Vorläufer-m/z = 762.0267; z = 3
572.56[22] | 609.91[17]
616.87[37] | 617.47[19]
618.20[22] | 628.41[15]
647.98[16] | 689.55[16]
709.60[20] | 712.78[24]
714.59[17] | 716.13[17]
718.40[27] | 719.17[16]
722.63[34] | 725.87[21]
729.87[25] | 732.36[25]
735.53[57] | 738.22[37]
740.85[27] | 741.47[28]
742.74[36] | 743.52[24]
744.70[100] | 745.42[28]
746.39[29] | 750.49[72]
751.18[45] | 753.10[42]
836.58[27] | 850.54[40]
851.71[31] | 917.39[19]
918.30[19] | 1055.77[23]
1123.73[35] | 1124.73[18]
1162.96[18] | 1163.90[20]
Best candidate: M[Dioxidation]PPAVGHQPTLGTEM[Oxidation]GSLQER 0.30
Peak labels:
m/z 572.56: b11-H2O++
m/z 609.91: b12++ or y11-H2O++
m/z 689.55: y6+
m/z 716.13: b14-H2O++
m/z 722.63: b7+
m/z 836.58: y7+
m/z 850.54: b8+ or y15++
m/z 918.30: b18-H2O++
m/z 1055.77: b20++
m/z 1123.73: y10+
m/z 1124.73: y10+ isotope

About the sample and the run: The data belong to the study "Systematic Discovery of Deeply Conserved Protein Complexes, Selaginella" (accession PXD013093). Source organism: Selaginella moellendorffii. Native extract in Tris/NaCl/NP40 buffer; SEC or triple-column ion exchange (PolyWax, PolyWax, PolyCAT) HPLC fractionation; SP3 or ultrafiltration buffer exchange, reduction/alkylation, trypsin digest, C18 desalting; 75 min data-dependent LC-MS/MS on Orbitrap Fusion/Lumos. Conditions of this sample: run type: fraction series; material: green tissue; extract: native protein extract, size exclusion chromatography; fraction: SEC fraction 03. The digesting enzyme was trypsin. Source instrument: Orbitrap Fusion Lumos. MS2 resolution: low (0.5 m/z tolerance).